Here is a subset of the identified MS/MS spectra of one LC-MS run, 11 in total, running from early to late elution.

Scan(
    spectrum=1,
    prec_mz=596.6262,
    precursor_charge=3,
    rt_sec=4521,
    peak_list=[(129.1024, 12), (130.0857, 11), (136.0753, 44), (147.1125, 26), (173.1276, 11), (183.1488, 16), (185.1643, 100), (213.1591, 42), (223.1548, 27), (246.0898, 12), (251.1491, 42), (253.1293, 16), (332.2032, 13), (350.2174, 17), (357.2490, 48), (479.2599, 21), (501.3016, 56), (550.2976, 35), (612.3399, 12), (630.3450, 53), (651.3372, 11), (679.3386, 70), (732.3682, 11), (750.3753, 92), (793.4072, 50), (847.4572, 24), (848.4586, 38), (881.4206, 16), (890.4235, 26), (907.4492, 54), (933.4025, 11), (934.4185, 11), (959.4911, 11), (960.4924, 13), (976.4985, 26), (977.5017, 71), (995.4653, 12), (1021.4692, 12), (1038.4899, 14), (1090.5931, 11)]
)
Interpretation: HIVEAEAMNYEGSPIK
P(correct): 0.99
Elemental formula: C78H122N20O26S
Monoisotopic mass: 1786.8560 Da
Intensity explained: 77%
Protein match: Nucleophosmin (NPM1, P06748)
Position in protein: 58-73
Protein's organism: Homo sapiens
Fragment matches: y1-H2O (129.1024), y1-NH3 (130.0857), imm. Y (136.0753), y1 (147.1125), internal IV-CO (185.1643), internal IV (213.1591), a2 (223.1548), internal MN (246.0898), b2 (251.1491), b3-H2O (332.2032), b3 (350.2174), y3 (357.2490), b4 (479.2599), y5 (501.3016), b5 (550.2976), y6-H2O (612.3399), y6 (630.3450), b6 (679.3386), b7-H2O (732.3682), b7 (750.3753), y7 (793.4072), b8 (881.4206), y8-NH3 (890.4235), y8 (907.4492), b9 (995.4653), y9-NH3 (1021.4692), y9 (1038.4899)

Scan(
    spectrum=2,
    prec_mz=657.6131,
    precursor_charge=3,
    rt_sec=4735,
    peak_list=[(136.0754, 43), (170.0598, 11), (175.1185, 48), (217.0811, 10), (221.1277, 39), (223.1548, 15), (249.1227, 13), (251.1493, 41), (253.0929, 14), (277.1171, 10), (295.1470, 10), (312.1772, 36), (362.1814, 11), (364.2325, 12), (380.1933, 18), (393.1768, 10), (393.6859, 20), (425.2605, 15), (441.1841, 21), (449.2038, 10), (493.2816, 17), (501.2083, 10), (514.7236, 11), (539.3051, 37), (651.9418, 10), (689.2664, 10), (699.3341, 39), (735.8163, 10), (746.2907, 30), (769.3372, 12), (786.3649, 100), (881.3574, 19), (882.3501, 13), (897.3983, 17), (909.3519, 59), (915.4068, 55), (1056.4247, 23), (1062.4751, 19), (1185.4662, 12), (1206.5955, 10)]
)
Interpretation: TFDHGMGYFESC[Carbamidomethyl]NIHR
P(correct): 0.99
Elemental formula: C85H119N25O26S2
Monoisotopic mass: 1969.8200 Da
Intensity explained: 86%
Protein match: F-box only protein 11 (FBXO11, Q86XK2)
Position in protein: 461-476
Protein's organism: Homo sapiens
Fragment matches: imm. Y (136.0754), y1 (175.1185), internal ES (217.0811), a2 (221.1277), internal IH-CO (223.1548), b2 (249.1227), internal IH (251.1493), internal DH (253.0929), internal FE (277.1171), y2-NH3 (295.1470), y2 (312.1772), y6++ (393.6859), y3 (425.2605), y7-H2O++ (449.2038), b4 (501.2083), y4 (539.3051), parent-NH3+++ (651.9418), b6 (689.2664), y5 (699.3341), y12++ (735.8163), b7 (746.2907), y6-NH3 (769.3372), y6 (786.3649), a8 (881.3574), y7-H2O (897.3983), b8 (909.3519), y7 (915.4068), b9 (1056.4247), y8 (1062.4751), b10 (1185.4662)

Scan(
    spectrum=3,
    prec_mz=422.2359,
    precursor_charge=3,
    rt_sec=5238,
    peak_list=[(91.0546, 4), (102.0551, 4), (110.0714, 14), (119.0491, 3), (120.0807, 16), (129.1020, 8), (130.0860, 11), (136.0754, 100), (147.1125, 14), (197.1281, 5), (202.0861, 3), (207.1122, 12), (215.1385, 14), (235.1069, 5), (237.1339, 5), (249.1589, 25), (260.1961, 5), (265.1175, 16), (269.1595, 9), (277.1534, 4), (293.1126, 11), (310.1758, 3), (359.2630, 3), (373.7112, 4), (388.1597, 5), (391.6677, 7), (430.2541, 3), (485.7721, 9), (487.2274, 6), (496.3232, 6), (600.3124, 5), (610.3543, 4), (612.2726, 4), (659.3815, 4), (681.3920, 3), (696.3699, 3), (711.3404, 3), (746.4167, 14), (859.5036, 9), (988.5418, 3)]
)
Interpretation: LYELSYHVIK
P(correct): 0.99
Elemental formula: C61H93N13O16
Monoisotopic mass: 1263.6863 Da
Intensity explained: 73%
Protein match: THO complex subunit 2 (THOC2, Q8NI27)
Position in protein: 49-58
Protein's organism: Homo sapiens
Fragment matches: imm. E (102.0551), imm. H (110.0714), y1-H2O (129.1020), y1-NH3 (130.0860), imm. Y (136.0754), y1 (147.1125), internal HV (237.1339), a2 (249.1589), y2 (260.1961), internal YE-CO (265.1175), b2 (277.1534), internal YE (293.1126), y3 (359.2630), y6++ (373.7112), internal SYH (388.1597), y7++ (430.2541), y8-H2O++ (485.7721), internal SYHV (487.2274), y4 (496.3232), y5 (659.3815), y6 (746.4167), y7 (859.5036), y8 (988.5418)

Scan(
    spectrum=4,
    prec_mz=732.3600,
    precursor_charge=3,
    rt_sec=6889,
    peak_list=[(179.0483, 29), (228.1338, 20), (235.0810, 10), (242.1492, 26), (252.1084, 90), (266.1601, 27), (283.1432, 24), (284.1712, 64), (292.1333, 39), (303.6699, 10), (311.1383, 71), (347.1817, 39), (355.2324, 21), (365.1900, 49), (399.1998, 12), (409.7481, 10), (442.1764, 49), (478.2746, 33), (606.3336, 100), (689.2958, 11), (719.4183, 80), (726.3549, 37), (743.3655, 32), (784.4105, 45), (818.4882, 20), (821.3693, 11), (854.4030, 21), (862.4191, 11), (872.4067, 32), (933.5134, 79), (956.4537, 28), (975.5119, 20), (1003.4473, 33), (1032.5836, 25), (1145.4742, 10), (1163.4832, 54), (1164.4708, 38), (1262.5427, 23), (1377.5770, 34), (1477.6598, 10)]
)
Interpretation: HNILQIVDVC[Carbamidomethyl]MESEKDHK
P(correct): 0.99
Elemental formula: C92H151N27O31S2
Monoisotopic mass: 2194.0511 Da
Intensity explained: 75%
Protein match: Probable ATP-dependent RNA helicase DDX17 (DDX17, Q92841)
Position in protein: 388-405
Protein's organism: Homo sapiens
Fragment matches: internal NI (228.1338), b2-NH3 (235.0810), internal LQ (242.1492), b2 (252.1084), y2-H2O (266.1601), y2 (284.1712), b5++ (303.6699), b3-H2O (347.1817), internal ILQ (355.2324), b3 (365.1900), y3 (399.1998), b7++ (409.7481), b4 (478.2746), b5 (606.3336), y11++ (689.2958), b6 (719.4183), parent-H2O+++ (726.3549), y6 (743.3655), b7 (818.4882), y7-H2O (854.4030), y7 (872.4067), b8 (933.5134), b16++ (956.4537), y8 (1003.4473), b9 (1032.5836), y9-H2O (1145.4742), y9 (1163.4832), y10 (1262.5427), y11 (1377.5770)

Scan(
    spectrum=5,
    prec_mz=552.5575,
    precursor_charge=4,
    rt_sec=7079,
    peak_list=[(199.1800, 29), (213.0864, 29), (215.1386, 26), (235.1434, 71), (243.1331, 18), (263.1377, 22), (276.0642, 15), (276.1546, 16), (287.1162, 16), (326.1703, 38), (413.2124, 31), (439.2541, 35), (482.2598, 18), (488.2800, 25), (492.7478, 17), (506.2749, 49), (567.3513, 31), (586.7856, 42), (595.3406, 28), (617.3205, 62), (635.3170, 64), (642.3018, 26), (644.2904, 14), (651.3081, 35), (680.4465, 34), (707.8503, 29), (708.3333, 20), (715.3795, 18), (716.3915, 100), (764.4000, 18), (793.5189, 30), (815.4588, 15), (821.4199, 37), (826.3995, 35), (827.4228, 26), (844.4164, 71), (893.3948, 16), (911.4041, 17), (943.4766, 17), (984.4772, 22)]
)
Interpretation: IKPDILIIESTYGTHIHEK
P(correct): 0.99
Elemental formula: C101H163N25O30
Monoisotopic mass: 2206.1998 Da
Intensity explained: 32%
Protein match: Cleavage and polyadenylation specificity factor subunit 3 (CPSF3, Q9UKF6)
Position in protein: 196-214
Protein's organism: Homo sapiens
Fragment matches: y2 (276.1546), internal PDI (326.1703), y3 (413.2124), internal PDIL (439.2541), y8++ (492.7478), b5 (567.3513), y10++ (586.7856), y11-H2O++ (642.3018), y11++ (651.3081), y12++ (707.8503), y6 (764.4000), b7 (793.5189), y7 (821.4199), y8 (984.4772)

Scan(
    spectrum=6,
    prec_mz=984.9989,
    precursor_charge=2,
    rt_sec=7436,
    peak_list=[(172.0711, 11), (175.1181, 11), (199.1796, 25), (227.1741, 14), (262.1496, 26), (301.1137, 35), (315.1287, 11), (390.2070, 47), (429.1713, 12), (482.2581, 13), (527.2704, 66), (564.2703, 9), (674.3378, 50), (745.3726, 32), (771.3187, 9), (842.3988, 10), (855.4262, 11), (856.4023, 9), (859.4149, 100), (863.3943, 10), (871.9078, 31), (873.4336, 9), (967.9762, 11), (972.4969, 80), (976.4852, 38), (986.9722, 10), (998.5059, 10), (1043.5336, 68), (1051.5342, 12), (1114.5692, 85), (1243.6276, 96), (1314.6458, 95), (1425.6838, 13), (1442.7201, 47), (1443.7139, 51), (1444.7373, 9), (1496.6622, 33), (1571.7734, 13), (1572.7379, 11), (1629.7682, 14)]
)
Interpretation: LLNGEQAEAAINAFHQSR
P(correct): 0.99
Elemental formula: C84H133N27O28
Monoisotopic mass: 1967.9813 Da
Intensity explained: 86%
Protein match: Ribonucleoprotein PTB-binding 1 (RAVER1, Q8IY67)
Position in protein: 100-117
Protein's organism: Homo sapiens
Fragment matches: internal NG (172.0711), y1 (175.1181), a2 (199.1796), b2 (227.1741), y2 (262.1496), internal NGE (301.1137), internal GEQ (315.1287), y3 (390.2070), internal NGEQ (429.1713), y4 (527.2704), y5 (674.3378), y6 (745.3726), y7-NH3 (842.3988), b8 (855.4262), y7 (859.4149), y16-NH3++ (863.3943), y16++ (871.9078), y8 (972.4969), parent-NH3++ (976.4852), y9 (1043.5336), y10 (1114.5692), y11 (1243.6276), y12 (1314.6458), b14-NH3 (1425.6838), b14 (1442.7201), b14 isotope (1443.7139)

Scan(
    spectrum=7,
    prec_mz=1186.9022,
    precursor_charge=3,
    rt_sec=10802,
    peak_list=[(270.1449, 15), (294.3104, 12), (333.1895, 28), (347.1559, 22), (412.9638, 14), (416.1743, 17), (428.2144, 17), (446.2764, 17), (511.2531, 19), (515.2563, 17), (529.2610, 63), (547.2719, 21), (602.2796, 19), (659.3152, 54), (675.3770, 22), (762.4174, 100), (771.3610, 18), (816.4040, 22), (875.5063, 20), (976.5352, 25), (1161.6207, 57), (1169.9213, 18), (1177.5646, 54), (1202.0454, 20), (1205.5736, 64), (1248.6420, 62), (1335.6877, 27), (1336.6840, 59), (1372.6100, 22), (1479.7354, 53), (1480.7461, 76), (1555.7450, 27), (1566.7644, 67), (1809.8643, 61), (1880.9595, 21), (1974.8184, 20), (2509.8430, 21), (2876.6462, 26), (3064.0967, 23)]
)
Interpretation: SISSATPTAGFGQPSSTTAGWSGSSSGQTLSTQLWK
P(correct): 0.90
Elemental formula: C153H236N42O56
Monoisotopic mass: 3557.6910 Da
Intensity explained: 69%
Protein match: Stromal membrane-associated protein 1 (SMAP1, Q8IYB5)
Position in protein: 432-467
Protein's organism: Homo sapiens
Fragment matches: b3-H2O (270.1449), y2 (333.1895), internal SSAT (347.1559), b5-H2O (428.2144), y3 (446.2764), b6-H2O (529.2610), b6 (547.2719), y5 (675.3770), y6 (762.4174), b9 (816.4040), y7 (875.5063), y8 (976.5352), y10 (1161.6207), y23++ (1177.5646), b13 (1205.5736), y11 (1248.6420), y12 (1335.6877), b15-NH3 (1372.6100), y14 (1479.7354), y14 isotope (1480.7461), y15 (1566.7644), y17 (1809.8643)

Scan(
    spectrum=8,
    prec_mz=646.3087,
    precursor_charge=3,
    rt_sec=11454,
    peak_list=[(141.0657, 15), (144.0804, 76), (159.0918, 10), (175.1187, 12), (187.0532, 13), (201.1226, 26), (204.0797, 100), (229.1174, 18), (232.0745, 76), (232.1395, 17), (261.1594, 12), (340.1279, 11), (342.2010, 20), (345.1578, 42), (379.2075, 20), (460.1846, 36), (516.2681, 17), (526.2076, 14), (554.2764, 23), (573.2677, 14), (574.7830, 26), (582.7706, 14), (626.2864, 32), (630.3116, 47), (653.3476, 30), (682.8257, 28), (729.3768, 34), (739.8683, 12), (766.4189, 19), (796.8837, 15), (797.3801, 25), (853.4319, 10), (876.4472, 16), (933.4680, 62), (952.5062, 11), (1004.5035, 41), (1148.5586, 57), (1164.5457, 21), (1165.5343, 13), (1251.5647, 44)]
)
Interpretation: C[Carbamidomethyl]ALDILSC[Carbamidomethyl]AGFVNHFGR
P(correct): 0.99
Elemental formula: C84H129N25O24S2
Monoisotopic mass: 1935.9084 Da
Intensity explained: 68%
Protein match: Double-strand break repair protein MRE11 (MRE11, P49959)
Position in protein: 139-155
Protein's organism: Homo sapiens
Fragment matches: y1 (175.1187), internal LS (201.1226), a2 (204.0797), internal LD (229.1174), b2 (232.0745), y2 (232.1395), internal LDI (342.2010), b3 (345.1578), y3 (379.2075), b4 (460.1846), y4 (516.2681), b5 (573.2677), y10++ (582.7706), y11++ (626.2864), y5 (630.3116), y12++ (682.8257), y6 (729.3768), y14++ (796.8837), y14++ isotope (797.3801), y15++ (853.4319), y7 (876.4472), y8 (933.4680), y9 (1004.5035), y11 (1251.5647)

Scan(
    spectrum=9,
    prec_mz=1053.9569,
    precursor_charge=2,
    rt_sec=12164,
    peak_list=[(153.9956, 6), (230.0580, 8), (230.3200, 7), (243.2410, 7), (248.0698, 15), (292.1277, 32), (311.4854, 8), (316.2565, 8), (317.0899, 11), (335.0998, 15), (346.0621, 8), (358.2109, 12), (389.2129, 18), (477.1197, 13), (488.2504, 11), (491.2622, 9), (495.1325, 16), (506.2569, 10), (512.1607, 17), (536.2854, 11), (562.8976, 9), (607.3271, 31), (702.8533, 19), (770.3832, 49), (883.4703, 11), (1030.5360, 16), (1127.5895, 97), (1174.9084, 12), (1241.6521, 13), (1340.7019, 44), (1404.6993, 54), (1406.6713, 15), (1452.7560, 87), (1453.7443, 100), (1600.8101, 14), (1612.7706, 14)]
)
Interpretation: C[Carbamidomethyl]SSC[Carbamidomethyl]C[Carbamidomethyl]PDLPFIYAFGGQK
P(correct): 0.99
Elemental formula: C92H135N23O28S3
Monoisotopic mass: 2105.9009 Da
Intensity explained: 51%
Protein match: Periodic tryptophan protein 1 homolog (PWP1, Q13610)
Position in protein: 435-452
Protein's organism: Homo sapiens
Fragment matches: b2-H2O (230.0580), b2 (248.0698), b3-H2O (317.0899), b3 (335.0998), internal LPF (358.2109), y4 (389.2129), b4-H2O (477.1197), b4 (495.1325), y5 (536.2854), y6 (607.3271), y7 (770.3832), y8 (883.4703), y9 (1030.5360), y10 (1127.5895), y13 (1452.7560), y14 (1612.7706)

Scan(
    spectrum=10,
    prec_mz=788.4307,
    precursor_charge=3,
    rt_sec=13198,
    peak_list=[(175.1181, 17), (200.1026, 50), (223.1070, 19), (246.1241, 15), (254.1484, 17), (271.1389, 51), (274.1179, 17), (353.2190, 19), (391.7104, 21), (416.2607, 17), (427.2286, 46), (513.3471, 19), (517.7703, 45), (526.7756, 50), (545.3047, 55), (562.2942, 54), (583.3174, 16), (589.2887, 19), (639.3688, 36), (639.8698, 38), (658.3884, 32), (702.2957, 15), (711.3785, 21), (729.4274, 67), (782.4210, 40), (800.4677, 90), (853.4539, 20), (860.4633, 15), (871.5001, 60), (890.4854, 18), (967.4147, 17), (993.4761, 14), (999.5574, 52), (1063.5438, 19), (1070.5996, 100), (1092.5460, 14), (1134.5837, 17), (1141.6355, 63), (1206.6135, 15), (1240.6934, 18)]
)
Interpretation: QAAAVQAAAAQAAVAAQAAALEQLR
P(correct): 0.95
Elemental formula: C100H171N33O33
Monoisotopic mass: 2362.2717 Da
Intensity explained: 57%
Protein match: AT-rich interactive domain-containing protein 3A (ARID3A, Q99856)
Position in protein: 426-450
Protein's organism: Homo sapiens
Fragment matches: y1 (175.1181), b2 (200.1026), b3 (271.1389), y3 (416.2607), y4 (545.3047), y5 (658.3884), b8 (711.3785), y6 (729.4274), b9 (782.4210), y7 (800.4677), b10 (853.4539), y8 (871.5001), y9 (999.5574), y10 (1070.5996), y11 (1141.6355), y12 (1240.6934)

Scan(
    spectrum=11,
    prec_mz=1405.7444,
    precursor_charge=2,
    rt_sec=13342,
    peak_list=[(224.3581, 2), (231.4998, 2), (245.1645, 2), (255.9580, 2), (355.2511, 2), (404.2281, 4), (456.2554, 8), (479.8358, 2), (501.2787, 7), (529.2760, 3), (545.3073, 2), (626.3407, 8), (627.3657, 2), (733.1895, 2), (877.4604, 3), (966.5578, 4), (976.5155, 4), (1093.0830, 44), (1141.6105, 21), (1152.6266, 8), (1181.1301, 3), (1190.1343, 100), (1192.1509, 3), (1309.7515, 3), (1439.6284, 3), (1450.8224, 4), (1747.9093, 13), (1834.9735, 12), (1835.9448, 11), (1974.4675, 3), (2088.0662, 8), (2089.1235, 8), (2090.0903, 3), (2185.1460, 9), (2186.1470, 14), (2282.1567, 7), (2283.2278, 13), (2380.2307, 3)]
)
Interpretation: GLGGFPPPPGVSPAEAAGVGEGLGLGLPSPR
P(correct): 0.90
Elemental formula: C127H200N34O38
Monoisotopic mass: 2809.4763 Da
Intensity explained: 76%
Protein match: Proline-rich protein PRCC (PRCC, Q92733)
Position in protein: 86-116
Protein's organism: Homo sapiens
Fragment matches: y4 (456.2554), a6 (501.2787), b6 (529.2760), internal PPPPGV (545.3073), b7 (626.3407), b10 (877.4604), y10 (966.5578), b11 (976.5155), y24++ (1093.0830), y25++ (1141.6105), y12 (1152.6266), y26-H2O++ (1181.1301), y26++ (1190.1343), y16 (1450.8224), y19 (1747.9093), y20 (1834.9735), b25 (2185.1460), b25 isotope (2186.1470)

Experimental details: Taxon: Homo sapiens. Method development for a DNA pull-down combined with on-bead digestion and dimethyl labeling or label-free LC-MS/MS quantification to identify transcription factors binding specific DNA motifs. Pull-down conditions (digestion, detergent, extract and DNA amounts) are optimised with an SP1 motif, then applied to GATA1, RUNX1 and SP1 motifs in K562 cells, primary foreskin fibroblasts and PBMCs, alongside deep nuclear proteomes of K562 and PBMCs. Recorded for this sample: strain: K562; treatment: none (nuclear proteome); extract: nuclear extract, FASP digest; method: label-free, SAX fractionation; fraction: SAX pH 6. The spectra were recorded with HCD fragmentation.